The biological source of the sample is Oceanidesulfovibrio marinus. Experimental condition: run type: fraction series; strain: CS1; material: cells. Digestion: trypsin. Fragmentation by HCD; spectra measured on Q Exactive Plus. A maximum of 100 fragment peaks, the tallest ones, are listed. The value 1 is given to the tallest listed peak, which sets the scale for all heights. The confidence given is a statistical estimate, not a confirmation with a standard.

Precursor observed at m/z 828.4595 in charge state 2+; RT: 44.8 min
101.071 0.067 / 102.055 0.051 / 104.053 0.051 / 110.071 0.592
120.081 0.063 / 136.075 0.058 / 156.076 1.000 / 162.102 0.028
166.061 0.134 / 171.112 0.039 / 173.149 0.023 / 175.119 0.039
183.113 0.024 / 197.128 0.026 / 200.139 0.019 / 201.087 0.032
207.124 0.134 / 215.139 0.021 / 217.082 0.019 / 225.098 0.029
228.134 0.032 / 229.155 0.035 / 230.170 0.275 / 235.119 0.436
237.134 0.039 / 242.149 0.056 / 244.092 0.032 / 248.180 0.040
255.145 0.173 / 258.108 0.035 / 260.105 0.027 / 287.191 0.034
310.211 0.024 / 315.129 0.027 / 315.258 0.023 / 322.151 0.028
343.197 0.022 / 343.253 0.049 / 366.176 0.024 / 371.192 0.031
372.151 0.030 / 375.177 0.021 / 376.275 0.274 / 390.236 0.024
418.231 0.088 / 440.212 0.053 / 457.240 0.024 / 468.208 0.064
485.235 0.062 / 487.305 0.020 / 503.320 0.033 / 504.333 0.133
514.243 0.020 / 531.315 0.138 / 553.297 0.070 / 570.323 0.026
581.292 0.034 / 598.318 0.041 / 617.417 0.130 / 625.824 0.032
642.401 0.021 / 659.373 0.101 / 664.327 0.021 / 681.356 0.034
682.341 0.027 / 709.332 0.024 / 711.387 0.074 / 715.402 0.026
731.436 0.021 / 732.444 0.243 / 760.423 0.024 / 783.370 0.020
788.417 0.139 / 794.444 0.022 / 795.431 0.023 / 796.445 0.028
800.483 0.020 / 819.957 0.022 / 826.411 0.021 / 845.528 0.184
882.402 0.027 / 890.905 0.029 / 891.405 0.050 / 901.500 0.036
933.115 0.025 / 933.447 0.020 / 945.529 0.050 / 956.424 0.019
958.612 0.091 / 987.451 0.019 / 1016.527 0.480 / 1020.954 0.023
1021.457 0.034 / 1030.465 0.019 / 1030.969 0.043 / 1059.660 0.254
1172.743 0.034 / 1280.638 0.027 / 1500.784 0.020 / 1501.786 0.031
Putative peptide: (tmt)-LGMLSVDGYDK(tmt) [uncertain]
Peaks accounted for:
m/z 376.275: y1 +K(tmt)
m/z 711.387: y4 +GYD
m/z 826.411: y5 +D
m/z 343.253: b1 +(tmt)-L
m/z 531.315: b3 +GM
m/z 731.436: b5 +LS
m/z 945.529: b7 +VD
m/z 1280.638: b10 +GYD
m/z 315.258: a1
m/z 503.320: a3
m/z 104.053: Imm-M
m/z 136.075: Imm-Y
m/z 230.170: whole tag